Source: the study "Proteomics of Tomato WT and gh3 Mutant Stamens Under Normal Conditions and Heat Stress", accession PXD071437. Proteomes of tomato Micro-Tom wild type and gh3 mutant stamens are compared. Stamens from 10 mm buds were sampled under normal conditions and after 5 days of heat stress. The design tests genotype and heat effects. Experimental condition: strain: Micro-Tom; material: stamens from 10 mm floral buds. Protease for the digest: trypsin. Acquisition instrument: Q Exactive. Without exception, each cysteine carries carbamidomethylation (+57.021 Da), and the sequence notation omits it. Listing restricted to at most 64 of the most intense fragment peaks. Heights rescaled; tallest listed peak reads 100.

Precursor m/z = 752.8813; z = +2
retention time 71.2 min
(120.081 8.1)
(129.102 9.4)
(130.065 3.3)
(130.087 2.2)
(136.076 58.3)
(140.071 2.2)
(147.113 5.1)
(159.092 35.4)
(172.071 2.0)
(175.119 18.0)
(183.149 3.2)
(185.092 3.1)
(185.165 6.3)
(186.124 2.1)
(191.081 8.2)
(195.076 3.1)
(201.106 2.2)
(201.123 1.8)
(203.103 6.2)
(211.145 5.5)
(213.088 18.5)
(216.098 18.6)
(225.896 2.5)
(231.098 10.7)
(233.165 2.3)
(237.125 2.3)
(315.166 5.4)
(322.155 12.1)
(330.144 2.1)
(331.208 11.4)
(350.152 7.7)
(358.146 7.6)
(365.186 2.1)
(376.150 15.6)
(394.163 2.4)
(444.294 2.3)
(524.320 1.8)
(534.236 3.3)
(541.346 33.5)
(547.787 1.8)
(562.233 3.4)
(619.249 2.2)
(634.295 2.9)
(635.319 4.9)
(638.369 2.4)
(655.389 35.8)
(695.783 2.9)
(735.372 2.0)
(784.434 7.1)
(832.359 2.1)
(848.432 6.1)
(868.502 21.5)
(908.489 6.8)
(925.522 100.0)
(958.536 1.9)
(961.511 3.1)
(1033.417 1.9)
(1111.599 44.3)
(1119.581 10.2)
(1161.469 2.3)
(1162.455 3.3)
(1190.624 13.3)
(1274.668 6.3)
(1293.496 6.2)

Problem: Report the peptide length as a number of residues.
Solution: 13 residues in total.

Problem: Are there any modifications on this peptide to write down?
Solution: No modification to report.

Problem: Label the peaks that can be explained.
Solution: 925.522 = y9, 136.076 = immonium Y, 1111.599 = y10, 655.389 = y6, 159.092 = immonium W, 541.346 = y5, 868.502 = y8, 213.088 = b2-H2O, 175.119 = y1, 376.150 = b3-H2O, 322.155 = internal-YW-CO, 331.208 = y3, 231.098 = b2, 350.152 = internal-YW, 908.489 = y9-NH3, 1274.668 = y11, 203.103 = a2, 211.145 = internal-PI, 562.233 = b4-H2O, 183.149 = internal-PI-CO, 638.369 = y6-NH3, 394.163 = b3, 444.294 = y4, 619.249 = b5-H2O, 832.359 = b7-H2O, 172.071 = internal-GN, 547.787 = y10-NH3(2+), 524.320 = y5-NH3

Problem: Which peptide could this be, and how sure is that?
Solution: ETYWGNVNPIGVR, 99%

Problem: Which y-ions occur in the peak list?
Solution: y1, y3, y4, y5, y6, y8, y9, y10 and y11.

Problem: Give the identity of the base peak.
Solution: The ion y9 accounts for m/z 925.522: the last 9 residues (GNVNPIGVR), charge 1+.

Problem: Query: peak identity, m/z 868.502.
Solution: That's y8 at m/z 868.502, in other words the last 8 residues (NVNPIGVR), charge 1+.

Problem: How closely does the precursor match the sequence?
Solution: The error is +0.7 ppm relative to the theoretical m/z of 752.8808.